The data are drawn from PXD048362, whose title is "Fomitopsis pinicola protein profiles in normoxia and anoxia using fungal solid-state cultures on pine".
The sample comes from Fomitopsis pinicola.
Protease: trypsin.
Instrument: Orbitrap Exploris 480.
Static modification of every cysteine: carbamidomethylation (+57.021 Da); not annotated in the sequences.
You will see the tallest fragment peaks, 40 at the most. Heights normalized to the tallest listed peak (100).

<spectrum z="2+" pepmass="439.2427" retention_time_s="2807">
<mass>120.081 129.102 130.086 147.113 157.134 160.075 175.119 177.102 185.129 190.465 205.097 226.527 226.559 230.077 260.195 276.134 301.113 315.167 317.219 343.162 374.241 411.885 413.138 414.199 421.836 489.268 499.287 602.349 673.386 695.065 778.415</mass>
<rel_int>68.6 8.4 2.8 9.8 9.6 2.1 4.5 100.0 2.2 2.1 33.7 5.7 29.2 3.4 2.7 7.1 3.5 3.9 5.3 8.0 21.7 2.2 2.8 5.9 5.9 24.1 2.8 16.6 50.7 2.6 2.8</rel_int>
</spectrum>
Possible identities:
- GFAIDGGLK, 99%
Formula: C40H64N10O12
Calculated monoisotopic mass: 876.4705 Da
Mass error: +0.4 ppm
Explained intensity: 83%
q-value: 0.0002
What each peak is: imm(F) 120.081; y1-H2O 129.102; y1-NH3 130.086; y1 147.113; int(AI-CO) 157.134; a2 177.102; int(AI) 185.129; b2 205.097; int(DGG) 230.077; y2 260.195; b3 276.134; y3 317.219; int(IDGG) 343.162; y4 374.241; y5 489.268; y6 602.349; y7 673.386